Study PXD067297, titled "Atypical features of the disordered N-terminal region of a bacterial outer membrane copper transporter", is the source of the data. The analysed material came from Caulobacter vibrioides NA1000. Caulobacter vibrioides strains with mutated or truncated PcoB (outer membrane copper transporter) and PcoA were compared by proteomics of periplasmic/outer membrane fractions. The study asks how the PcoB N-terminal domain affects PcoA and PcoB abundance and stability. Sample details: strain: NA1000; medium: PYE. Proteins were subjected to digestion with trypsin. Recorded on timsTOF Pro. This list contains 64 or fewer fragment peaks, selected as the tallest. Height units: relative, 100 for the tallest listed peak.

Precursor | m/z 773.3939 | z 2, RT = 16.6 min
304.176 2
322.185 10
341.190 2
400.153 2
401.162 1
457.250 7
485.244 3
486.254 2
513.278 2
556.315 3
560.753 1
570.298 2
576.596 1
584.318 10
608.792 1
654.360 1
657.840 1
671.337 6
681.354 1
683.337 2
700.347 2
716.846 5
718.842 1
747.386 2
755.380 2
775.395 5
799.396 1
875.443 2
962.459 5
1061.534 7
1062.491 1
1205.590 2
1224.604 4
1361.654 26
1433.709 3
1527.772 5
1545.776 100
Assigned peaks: 341.190 y3 +HGK, 513.278 y5 +TA, 570.298 y6 +G, 671.337 y7 +T, 799.396 y8 +Q, 962.459 y9 +Y, 1061.534 y10 +V, 1224.604 y11 +Y, 1361.654 y12 +H, 716.846 y13(2+) +A, 322.185 b3 +IAH, 485.244 b4 +Y, 584.318 b5 +V, 747.386 b6 +Y, 875.443 b7 +Q, 1205.590 b11, 700.347 b13(2+) +HG, 304.176 b3-H2O, 457.250 a4, 1545.776 precursor
Candidate peptides: {"IAHYVYQTGTAHGK": "very high"}
Modified residues: none
Chemical formula: C70H104N20O20
Calculated mass: 1544.7736 Da
Error: -0.2 ppm
Matched intensity: 86%
Precursor neutral mass: 1544.773 Da
Residues the ladder does not order: T10-A11, H12-G13